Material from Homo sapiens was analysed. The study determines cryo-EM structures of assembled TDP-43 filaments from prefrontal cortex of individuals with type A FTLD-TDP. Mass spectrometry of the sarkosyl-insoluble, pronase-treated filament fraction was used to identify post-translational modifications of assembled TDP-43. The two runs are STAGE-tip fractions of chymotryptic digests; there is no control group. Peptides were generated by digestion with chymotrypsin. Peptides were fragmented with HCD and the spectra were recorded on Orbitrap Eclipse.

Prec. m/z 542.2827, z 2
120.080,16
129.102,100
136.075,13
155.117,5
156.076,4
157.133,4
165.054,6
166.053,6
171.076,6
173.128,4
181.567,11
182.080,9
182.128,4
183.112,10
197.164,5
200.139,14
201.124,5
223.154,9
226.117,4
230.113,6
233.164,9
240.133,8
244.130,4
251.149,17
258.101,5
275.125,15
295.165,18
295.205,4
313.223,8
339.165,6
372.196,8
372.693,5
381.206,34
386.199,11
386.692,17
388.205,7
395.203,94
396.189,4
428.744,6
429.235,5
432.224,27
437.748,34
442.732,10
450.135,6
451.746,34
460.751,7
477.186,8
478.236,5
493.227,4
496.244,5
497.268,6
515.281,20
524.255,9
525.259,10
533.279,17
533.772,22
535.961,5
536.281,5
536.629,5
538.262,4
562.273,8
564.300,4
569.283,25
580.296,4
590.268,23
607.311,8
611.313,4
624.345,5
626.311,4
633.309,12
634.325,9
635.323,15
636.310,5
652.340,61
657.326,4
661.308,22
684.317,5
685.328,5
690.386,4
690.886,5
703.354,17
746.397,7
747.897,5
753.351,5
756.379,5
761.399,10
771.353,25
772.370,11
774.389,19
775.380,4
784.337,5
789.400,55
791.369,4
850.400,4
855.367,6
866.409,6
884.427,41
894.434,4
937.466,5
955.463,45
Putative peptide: KALSDHHIY
Reliability: 99%
Other contenders: none
Precursor mass error: -0.0 ppm | Cleavages seen: 8 of 8 | Stretches of unproven order: none
Interpreted peaks: {"y1": 182.080, "y2": 295.165, "y3": 432.224, "y4": 569.283, "y5": 684.317, "y7": 884.427, "y8": 955.463, "y8++": 478.236, "b2": 200.139, "b3": 313.223, "b5": 515.281, "b6": 652.340, "b7": 789.400, "b7++": 395.203, "b8++": 451.746, "y7-H2O": 866.409, "b2-H2O": 182.128, "b2-NH3": 183.112, "b5-H2O": 497.268, "b6-H2O": 634.325, "b7-NH3": 772.370, "b7-H2O++": 386.199, "b7-NH3++": 386.692, "a6": 624.345, "parent-H2O++": 533.279, "parent-NH3++": 533.772, "int LS-CO": 173.128, "int LS": 201.124, "int HI-CO": 223.154, "int HI": 251.149, "int HH": 275.125, "int SDHH": 477.186, "immonium Y": 136.075}